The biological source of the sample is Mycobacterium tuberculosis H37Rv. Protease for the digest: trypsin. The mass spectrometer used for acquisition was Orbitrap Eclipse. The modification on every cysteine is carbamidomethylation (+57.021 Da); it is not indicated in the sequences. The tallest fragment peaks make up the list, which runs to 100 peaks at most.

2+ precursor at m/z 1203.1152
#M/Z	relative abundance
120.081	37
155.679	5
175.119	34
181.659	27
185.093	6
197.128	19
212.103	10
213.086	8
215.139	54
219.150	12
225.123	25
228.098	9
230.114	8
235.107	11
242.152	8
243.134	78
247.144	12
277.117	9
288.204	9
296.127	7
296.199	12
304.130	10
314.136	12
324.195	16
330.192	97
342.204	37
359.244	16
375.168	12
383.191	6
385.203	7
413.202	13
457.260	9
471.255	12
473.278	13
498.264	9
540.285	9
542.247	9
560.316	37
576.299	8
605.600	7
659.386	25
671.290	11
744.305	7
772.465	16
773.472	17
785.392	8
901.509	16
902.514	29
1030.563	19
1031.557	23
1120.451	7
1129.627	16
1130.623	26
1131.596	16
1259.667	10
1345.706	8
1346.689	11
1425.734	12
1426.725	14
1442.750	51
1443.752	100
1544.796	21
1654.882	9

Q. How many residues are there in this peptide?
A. The peptide is 22 residues long.

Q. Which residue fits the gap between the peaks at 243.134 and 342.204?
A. The step is 99.070; valine (V) has residue mass 99.068 and matches it.

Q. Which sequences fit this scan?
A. ELVFSSAQTPSEVEELVSNALR (firm, 99%)

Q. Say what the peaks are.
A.
* 120.08 = imm. F
* 175.12 = y1
* 185.09 = internal PS
* 212.10 = internal QT-H2O
* 215.14 = a2
* 219.15 = internal VF-CO
* 225.12 = b2-H2O
* 230.11 = internal QT
* 235.11 = internal FS
* 243.13 = b2
* 247.14 = internal VF
* 288.20 = y2
* 314.14 = internal PSE
* 324.20 = b3-H2O
* 342.20 = b3
* 359.24 = y3
* 413.20 = internal PSEV
* 471.26 = b4-H2O
* 473.28 = y4
* 542.25 = internal PSEVE
* 560.32 = y5
* 576.30 = b5
* 659.39 = y6
* 671.29 = internal PSEVEE
* 772.47 = y7
* 773.47 = y7 isotope
* 901.51 = y8
* 1030.56 = y9
* 1031.56 = y9 isotope
* 1129.63 = y10
* 1345.71 = y12
* 1425.73 = y13-NH3
* 1442.75 = y13

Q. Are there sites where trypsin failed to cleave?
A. None.

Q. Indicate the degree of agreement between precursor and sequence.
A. +1.5 ppm, based on a calculated m/z of 1203.1134.